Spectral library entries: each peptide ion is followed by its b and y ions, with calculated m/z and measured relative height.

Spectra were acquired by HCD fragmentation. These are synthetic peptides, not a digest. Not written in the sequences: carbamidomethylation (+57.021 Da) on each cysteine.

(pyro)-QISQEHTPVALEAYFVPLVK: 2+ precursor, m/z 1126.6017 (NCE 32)
147.113	60	y(1)
246.181	210	y(2)
312.155	10	b(3)
359.265	30	y(3)
440.214	30	b(4)
456.318	999	y(4)
537.764	80	b(10)^2
555.386	80	y(5)
569.257	50	b(5)
594.306	110	b(11)^2
658.828	150	b(12)^2
694.346	130	b(13)^2
702.455	40	y(6)
706.315	260	b(6)
775.878	30	b(14)^2
807.363	380	b(7)
842.477	10	y(15)^2
849.412	10	b(15)^2
865.518	20	y(7)
936.555	20	y(8)
1003.484	90	b(9)
1065.598	20	y(9)
1074.521	100	b(10)
1178.682	20	y(10)
1187.605	60	b(11)
1249.719	20	y(11)
1316.648	40	b(12)
1387.685	90	b(13)
1445.840	130	y(13)
1546.888	30	y(14)
1550.749	50	b(14)
1697.817	50	b(15)
1796.885	50	b(16)

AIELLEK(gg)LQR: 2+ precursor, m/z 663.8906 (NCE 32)
175.119	200	y(1)
185.128	539	b(2)
303.178	250	y(2)
314.171	649	b(3)
394.225	20	y(5)^2
416.262	200	y(3)
427.255	310	b(4)
450.767	110	y(6)^2
507.309	70	y(7)^2
540.339	60	b(5)
571.830	60	y(8)^2
628.372	20	y(9)^2
658.399	410	y(4)
669.382	50	b(6)
787.442	979	y(5)
900.526	999	y(6)
911.520	40	b(7)
1013.610	619	y(7)
1142.653	719	y(8)
1152.662	30	b(9)

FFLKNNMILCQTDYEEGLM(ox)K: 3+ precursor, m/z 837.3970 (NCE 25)
147.113	243	y(1)
294.148	243	y(2)
295.144	333	b(2)
408.228	166	b(3)
448.228	346	b(7)^2
464.254	410	y(4)
504.770	205	b(8)^2
593.296	346	y(5)
695.287	461	y(11)^2
705.357	179	b(11)^2
722.339	307	y(6)
755.881	192	b(12)^2
885.402	371	y(7)
895.449	679	b(7)
1000.429	653	y(8)
1008.534	999	b(8)
1051.981	102	y(17)^2
1101.477	845	y(9)
1108.523	179	y(18)^2
1109.021	141	b(18)^2
1121.618	653	b(9)
1229.535	384	y(10)
1389.566	538	y(11)
1502.650	230	y(12)

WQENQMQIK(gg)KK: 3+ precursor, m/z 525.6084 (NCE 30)
147.113	270	y(1)
275.208	140	y(2)
315.145	180	b(2)
517.346	330	y(3)
566.319	340	y(8)^2
630.430	300	y(4)
630.840	999	y(9)^2
694.869	619	y(10)^2
714.856	80	b(10)^2
758.488	260	y(5)
889.529	190	y(6)

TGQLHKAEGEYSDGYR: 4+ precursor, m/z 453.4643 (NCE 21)
159.076	40	b(2)
169.595	10	y(2)^2
175.119	70	y(1)
198.106	60	y(3)^2
255.619	90	y(4)^2
287.135	60	b(3)
299.135	130	y(5)^2
338.182	120	y(2)
351.177	70	b(10)^3
380.667	50	y(6)^2
395.204	829	y(3)
400.219	20	b(4)
405.532	40	b(11)^3
433.230	30	b(8)^2
434.542	90	b(12)^3
461.741	40	b(9)^2
472.885	30	b(13)^3
510.231	879	y(4)
526.262	999	b(10)^2
537.278	40	b(5)
570.601	20	y(15)^3
597.263	430	y(5)
607.794	669	b(11)^2
651.310	130	b(12)^2
708.823	40	b(13)^2
736.410	10	b(7)
760.326	30	y(6)
865.453	20	b(8)
1051.517	10	b(10)

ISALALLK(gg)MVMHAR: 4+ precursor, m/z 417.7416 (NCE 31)
175.119	150	y(1)
201.123	110	b(2)
246.156	200	y(2)
257.631	80	y(4)^2
272.160	450	b(3)
367.200	80	y(8)^3
372.686	90	y(6)^2
383.215	450	y(3)
404.895	130	y(9)^3
456.282	220	b(5)
493.755	799	y(7)^2
514.255	599	y(4)
550.297	789	y(8)^2
606.839	679	y(9)^2
613.324	569	y(5)
642.357	789	y(10)^2
643.372	250	b(11)^2
698.899	360	y(11)^2
734.418	100	y(12)^2
744.364	999	y(6)
986.502	470	y(7)
1099.586	150	y(8)

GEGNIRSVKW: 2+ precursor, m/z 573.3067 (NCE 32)
187.071	330	b(2)
205.097	470	y(1)
244.093	70	b(3)
333.192	310	y(2)
358.136	90	b(4)
480.275	350	y(8)^2
519.293	30	y(4)
544.796	70	y(9)^2
627.321	160	b(6)
675.394	200	y(5)
714.353	230	b(7)
788.478	100	y(6)
813.421	949	b(8)
902.521	90	y(7)
941.516	999	b(9)
959.542	619	y(8)

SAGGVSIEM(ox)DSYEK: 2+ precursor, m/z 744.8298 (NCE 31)
147.113	70	y(1)
159.076	160	b(2)
216.098	80	b(3)
273.119	420	b(4)
276.155	60	y(2)
372.188	170	b(5)
439.219	80	y(3)
459.220	20	b(6)
515.724	10	y(8)^2
526.251	140	y(4)
559.240	40	y(9)^2
641.278	110	y(5)
788.313	160	y(6)
917.356	509	y(7)
1030.440	240	y(8)
1117.472	999	y(9)
1216.540	80	y(10)
1273.562	50	y(11)
1330.583	110	y(12)